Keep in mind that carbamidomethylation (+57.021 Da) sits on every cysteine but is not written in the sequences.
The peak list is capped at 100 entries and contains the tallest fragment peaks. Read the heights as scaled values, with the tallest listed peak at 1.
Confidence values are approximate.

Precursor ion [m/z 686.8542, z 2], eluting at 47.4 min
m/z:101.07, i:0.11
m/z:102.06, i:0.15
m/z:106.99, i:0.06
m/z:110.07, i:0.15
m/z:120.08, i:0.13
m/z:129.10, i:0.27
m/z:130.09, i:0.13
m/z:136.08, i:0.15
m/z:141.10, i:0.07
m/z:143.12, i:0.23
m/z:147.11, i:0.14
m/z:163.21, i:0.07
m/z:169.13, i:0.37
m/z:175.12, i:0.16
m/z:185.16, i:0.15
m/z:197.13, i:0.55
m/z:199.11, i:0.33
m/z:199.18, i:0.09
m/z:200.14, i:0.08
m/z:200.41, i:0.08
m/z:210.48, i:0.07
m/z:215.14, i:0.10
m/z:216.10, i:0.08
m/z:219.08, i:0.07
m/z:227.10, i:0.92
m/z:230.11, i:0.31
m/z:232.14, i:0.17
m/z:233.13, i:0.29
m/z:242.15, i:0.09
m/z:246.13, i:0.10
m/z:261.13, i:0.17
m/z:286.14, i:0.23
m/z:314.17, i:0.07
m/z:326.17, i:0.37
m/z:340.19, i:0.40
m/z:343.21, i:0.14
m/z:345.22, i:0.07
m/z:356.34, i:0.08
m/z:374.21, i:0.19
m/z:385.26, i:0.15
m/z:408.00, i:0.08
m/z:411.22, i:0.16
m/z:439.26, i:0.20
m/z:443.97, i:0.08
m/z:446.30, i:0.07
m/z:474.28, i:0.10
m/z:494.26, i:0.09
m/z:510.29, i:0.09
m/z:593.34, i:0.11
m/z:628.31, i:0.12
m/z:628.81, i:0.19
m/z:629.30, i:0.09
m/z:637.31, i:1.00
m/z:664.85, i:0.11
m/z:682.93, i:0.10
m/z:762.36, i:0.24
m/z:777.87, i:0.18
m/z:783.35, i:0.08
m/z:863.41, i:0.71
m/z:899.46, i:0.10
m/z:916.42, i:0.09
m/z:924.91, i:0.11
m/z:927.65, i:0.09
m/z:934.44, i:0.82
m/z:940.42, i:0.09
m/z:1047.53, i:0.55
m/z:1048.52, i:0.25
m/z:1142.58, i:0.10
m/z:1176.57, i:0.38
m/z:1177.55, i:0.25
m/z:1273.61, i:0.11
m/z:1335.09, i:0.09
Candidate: VPELATCQELGR
Match probability: 99%
Mods: only the fixed ones
Monoisotopic mass: 1371.6816 Da
Precursor mass error: +8.9 ppm
Cleavages seen: 9 of 11
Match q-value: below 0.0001
Neutral mass: 1371.694 Da
Assignments:
101.07,imm Q
102.06,imm E
169.13,a2+
175.12,y1+
197.13,b2+
199.11,internal PE-CO
227.10,internal PE
232.14,y2+
314.17,internal ELA
326.17,b3+
340.19,internal PEL
345.22,y3+
411.22,internal PELA
439.26,b4+
510.29,b5+
593.34,b6-H2O+
628.31,y11-H2O++
628.81,y11-NH3++
637.31,y11++
762.36,y6+
863.41,y7+
934.44,y8+
1047.53,y9+
1176.57,y10+
1273.61,y11+

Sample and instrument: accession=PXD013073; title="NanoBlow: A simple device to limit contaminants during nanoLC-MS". Taxonomy: Mus musculus. Experimental condition: material: brain tryptic digest; dose: 100 ng peptide injected. Enzyme: trypsin. Fragment spectra were generated by HCD and measured on Q Exactive.